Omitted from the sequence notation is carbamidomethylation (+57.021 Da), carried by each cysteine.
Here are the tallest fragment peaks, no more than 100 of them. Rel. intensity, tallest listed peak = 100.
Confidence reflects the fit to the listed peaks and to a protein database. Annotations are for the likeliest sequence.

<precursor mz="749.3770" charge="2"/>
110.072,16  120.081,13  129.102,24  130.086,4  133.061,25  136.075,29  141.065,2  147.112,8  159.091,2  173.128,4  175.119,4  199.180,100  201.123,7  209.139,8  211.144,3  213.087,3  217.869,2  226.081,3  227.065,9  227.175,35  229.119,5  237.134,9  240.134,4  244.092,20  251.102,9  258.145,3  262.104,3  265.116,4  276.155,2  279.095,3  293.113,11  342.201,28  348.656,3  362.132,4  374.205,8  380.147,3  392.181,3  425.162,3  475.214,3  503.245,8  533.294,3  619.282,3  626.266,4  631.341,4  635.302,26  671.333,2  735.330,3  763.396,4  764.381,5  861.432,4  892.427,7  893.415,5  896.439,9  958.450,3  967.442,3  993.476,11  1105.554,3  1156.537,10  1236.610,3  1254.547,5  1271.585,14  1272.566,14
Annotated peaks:
- 133.06: y1 +N
- 262.10: y2 +E
- 425.16: y3 +Y
- 635.30: y5 +PL
- 763.40: y6 +K
- 892.43: y7 +E
- 993.48: y8 +T
- 1156.54: y9 +Y
- 1271.59: y10 +D
- 227.18: b2 +LL
- 342.20: b3 +D
- 244.09: y2-18
- 1254.55: y10-17
- 199.18: a2
- 201.12: int(LD-28)
- 211.14: int(PL)
- 229.12: int(LD)
- 240.13: int(EK-18)
- 251.10: int(DY-28)
- 258.15: int(EK)
- 265.12: int(YT)
- 279.10: int(DY)
- 293.11: int(YE)
- 374.21: int(PLY)
- 392.18: int(LDY)
- 503.25: int(PLYE)
- 136.08: immonium Y
Best match: LLDYTEKPLYEN - almost certain
Modifications: none | Formula: C69H104N14O23 | Monoisotopic mass: 1496.7399 Da | Matched intensity: 67% | Bond coverage: 9 of 11 | Source protein: Serine/threonine-protein kinase VRK1 (VRK1, Q99986) | Measured neutral mass: 1496.739 Da

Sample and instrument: The sample was taken from Homo sapiens. Experimental condition: strain: K562; treatment: none (nuclear proteome); extract: nuclear extract, FASP digest; method: label-free, SAX fractionation; fraction: SAX pH 4. Fragmentation mode: HCD.